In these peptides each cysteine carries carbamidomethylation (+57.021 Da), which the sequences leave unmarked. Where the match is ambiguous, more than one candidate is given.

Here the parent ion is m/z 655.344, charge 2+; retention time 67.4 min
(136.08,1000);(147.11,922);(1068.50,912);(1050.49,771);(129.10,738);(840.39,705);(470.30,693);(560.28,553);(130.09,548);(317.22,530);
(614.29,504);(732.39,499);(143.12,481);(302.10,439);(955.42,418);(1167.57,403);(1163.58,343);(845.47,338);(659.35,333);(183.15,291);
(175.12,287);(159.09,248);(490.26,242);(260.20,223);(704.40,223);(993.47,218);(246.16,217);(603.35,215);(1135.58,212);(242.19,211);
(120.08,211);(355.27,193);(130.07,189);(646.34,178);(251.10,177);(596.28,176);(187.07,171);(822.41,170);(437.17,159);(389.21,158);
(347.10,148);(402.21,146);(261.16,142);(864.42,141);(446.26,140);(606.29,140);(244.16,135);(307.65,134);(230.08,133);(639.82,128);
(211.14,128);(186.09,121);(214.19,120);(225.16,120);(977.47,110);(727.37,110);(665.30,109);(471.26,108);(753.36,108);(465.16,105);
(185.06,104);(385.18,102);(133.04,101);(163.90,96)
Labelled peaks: {"y1 +R": 175.12, "y6": 840.39, "y7 +D": 955.42, "y8 +I": 1068.50, "b2 +KL": 242.19, "b3 +I": 355.27, "b4 +D": 470.30, "b9": 1135.58, "y8-18": 1050.49, "y9-18": 1163.58, "b2-17": 225.16, "a2": 214.19, "precursor-18^2+": 646.34, "imm. F": 120.08}
Leading candidate: KLIDQFQMMR (85%)
Modified residues: none | Formula: C57H96N16O15S2 | Calculated monoisotopic mass: 1308.6682 Da | Bonds covered: 4 of 9 | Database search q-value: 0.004 | Order taken from the database: K1-L2, Q5-M9

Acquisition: Source organism: Homo sapiens. Experimental condition: strain: LX-2; material: hepatic stellate cells (live-cell labeling); comparison: 20 µM DP-PT probe versus 20 µM DP-PT probe plus 100 µM DP. The peptides result from digestion with trypsin. Peptides were fragmented with HCD and the spectra were recorded on Q Exactive.